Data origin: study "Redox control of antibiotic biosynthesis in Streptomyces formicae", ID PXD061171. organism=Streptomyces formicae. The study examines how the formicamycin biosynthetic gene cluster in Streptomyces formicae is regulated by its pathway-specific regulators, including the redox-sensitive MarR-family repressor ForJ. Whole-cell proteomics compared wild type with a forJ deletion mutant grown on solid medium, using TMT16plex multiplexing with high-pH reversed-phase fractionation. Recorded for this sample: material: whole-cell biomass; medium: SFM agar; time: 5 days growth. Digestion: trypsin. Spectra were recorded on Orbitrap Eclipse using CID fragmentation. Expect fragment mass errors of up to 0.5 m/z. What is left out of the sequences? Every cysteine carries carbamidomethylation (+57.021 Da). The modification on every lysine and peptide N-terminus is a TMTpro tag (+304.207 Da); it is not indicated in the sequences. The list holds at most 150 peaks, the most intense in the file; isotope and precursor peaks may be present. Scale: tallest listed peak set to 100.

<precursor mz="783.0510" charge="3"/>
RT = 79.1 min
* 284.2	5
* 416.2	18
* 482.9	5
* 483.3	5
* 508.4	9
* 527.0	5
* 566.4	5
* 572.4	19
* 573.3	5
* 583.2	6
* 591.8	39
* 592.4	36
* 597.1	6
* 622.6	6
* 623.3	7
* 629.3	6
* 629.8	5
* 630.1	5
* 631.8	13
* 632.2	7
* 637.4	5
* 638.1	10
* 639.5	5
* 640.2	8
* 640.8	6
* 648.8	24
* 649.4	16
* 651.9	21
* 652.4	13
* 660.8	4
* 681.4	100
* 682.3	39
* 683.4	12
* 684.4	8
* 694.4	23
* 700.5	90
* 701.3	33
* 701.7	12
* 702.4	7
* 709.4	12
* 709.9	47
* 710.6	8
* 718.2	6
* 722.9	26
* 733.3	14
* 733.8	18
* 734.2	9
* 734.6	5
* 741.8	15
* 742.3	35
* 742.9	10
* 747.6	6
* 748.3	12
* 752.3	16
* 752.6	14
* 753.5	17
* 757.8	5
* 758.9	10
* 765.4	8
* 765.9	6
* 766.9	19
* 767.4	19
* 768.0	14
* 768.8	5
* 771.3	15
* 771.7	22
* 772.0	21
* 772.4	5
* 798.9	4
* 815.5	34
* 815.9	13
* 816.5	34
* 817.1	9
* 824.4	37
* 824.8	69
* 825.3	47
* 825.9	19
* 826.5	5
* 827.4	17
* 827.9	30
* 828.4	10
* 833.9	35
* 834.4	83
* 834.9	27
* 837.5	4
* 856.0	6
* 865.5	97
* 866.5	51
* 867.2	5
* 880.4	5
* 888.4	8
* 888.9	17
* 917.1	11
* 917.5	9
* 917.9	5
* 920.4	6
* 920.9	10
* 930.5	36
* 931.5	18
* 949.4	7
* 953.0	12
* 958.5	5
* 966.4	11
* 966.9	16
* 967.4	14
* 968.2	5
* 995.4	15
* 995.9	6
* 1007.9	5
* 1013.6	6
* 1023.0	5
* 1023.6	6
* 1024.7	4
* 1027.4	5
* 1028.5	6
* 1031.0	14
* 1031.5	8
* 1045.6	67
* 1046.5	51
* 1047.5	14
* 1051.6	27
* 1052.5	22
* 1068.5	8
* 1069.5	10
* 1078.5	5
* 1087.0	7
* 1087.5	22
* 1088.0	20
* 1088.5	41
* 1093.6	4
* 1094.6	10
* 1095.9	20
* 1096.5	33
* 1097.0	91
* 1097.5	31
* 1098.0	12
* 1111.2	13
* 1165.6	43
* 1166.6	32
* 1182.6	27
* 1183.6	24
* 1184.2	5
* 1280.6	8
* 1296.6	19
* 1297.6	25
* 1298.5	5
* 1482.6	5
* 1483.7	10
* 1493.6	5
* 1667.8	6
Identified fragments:
y4 416.2
y6 572.4
y7 700.5
y8 815.5
y9 930.5
y10 1045.6
y11 1182.6
y11^2 591.8
y12 1296.6
y12^2 648.8
y13^2 742.3
y15^2 833.9
b2 566.4
b3 681.4
b5 865.5
b6 1051.6
b7 1165.6
b8^2 651.9
b9^2 709.4
b10^2 766.9
b11^2 824.4
b12^2 888.4
b13^2 917.1
b14^2 966.4
b17^2 1087.0
y10-17 1028.5
a5 837.5
a6 1023.6
y6+i 573.3
b3+i 682.3
y7+i 701.3
b5+i 866.5
y9+i 931.5
y10+i 1046.5
b6+i 1052.5
b7+i 1166.6
y11+i 1183.6
Candidate: NFDALWNHDDDQGVGALR
Certainty: 0.99
Other possibilities: none in contention
Mods: only the fixed ones | Elemental formula: C96[13C]7H152N28[15N]2O33 | Calculated monoisotopic mass: 2346.1314 Da | Precursor error: -0.1 ppm | Matched intensity: 42% | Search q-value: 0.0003 | Protein: Ribose ABC transporter, periplasmic ribose-binding protein RbsB (KY5_6928, A0A291QKB2) | Organism: Streptomyces formicae | Neutral mass: 2346.131 Da | Residues whose order the peaks leave open: N1-F2, A4-L5, G15-L17